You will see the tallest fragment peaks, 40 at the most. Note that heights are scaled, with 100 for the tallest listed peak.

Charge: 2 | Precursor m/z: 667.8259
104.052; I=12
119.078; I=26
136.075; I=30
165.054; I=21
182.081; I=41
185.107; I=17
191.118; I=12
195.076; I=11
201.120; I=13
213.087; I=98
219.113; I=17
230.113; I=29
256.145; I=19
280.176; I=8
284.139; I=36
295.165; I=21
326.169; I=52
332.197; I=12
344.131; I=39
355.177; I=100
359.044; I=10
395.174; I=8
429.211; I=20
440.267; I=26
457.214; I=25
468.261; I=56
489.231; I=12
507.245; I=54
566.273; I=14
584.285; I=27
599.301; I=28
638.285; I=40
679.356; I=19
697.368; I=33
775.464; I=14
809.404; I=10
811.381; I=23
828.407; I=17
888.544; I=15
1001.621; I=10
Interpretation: TQPWAIMPDLY (confidence 99%)
Mass error: -0.3 ppm
Explained intensity: 73%
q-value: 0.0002
Observed mass: 1333.637 Da
Order not shown by the fragments: T1-Q2, P3-A5, P8-D9
Peak annotations: {"104.052": "immonium M", "136.075": "immonium Y", "182.081": "y1", "213.087": "b2-NH3", "230.113": "b2", "256.145": "int. PW-CO", "284.139": "int. PW", "295.165": "y2", "326.169": "int. PDL", "355.177": "int. PWA", "457.214": "int. IMPD", "468.261": "int. PWAI", "489.231": "y4-H2O", "507.245": "y4", "566.273": "b5-H2O", "584.285": "b5", "599.301": "int. PWAIM", "638.285": "y5", "679.356": "b6-H2O", "697.368": "b6", "811.381": "b7-NH3", "828.407": "b7"}

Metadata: Digestion: trypsin.